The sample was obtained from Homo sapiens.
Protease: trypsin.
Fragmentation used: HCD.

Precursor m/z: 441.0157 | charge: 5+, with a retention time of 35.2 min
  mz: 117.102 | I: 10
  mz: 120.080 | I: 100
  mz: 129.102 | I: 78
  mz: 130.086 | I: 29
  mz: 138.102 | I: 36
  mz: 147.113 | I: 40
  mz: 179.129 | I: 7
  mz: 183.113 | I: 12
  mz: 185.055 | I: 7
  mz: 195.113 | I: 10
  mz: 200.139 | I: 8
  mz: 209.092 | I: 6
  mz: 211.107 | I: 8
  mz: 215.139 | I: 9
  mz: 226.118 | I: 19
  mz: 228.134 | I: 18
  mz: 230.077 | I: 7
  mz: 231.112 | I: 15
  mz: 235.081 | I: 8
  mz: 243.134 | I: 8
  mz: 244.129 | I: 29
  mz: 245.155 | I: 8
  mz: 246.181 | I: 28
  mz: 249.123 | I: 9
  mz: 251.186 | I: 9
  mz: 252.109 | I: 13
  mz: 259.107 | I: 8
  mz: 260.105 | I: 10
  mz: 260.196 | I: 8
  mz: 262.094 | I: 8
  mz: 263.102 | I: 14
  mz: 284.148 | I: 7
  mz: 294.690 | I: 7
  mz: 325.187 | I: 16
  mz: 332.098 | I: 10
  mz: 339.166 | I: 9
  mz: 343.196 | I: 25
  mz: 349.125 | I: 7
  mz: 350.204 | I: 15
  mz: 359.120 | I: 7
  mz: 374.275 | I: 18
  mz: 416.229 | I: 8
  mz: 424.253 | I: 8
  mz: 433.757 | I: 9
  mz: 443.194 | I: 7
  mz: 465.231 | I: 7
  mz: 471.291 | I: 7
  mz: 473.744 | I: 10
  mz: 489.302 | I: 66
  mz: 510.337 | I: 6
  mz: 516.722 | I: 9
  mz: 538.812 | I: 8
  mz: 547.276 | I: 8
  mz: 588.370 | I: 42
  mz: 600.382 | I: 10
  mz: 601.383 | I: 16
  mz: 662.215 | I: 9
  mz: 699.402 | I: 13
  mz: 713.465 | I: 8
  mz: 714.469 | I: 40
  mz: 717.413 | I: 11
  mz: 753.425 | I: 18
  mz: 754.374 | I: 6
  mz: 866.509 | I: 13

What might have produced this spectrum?
NNHQEDKIEFDNEVDKVK (0.98)

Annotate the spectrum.
120.08 = imm. F | 129.10 = y1-H2O | 130.09 = y1-NH3 | 147.11 = y1 | 179.13 = y3-NH3++ | 215.14 = internal-IE-CO | 230.08 = internal-DN | 243.13 = internal-IE | 244.13 = internal-DK | 245.16 = y4++ | 246.18 = y2 | 252.11 = internal-NH | 263.10 = internal-FD | 294.69 = y5++ | 343.20 = internal-VDK | 349.13 = b3-NH3 | 350.20 = y6-H2O++ | 359.12 = internal-DNE | 374.28 = y3 | 416.23 = y7++ | 465.23 = y8-NH3++ | 471.29 = y4-H2O | 473.74 = y8++ | 489.30 = y4 | 547.28 = y9++ | 588.37 = y5 | 699.40 = y6-H2O | 717.41 = y6

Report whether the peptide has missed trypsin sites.
2 in total, after K7 and K16.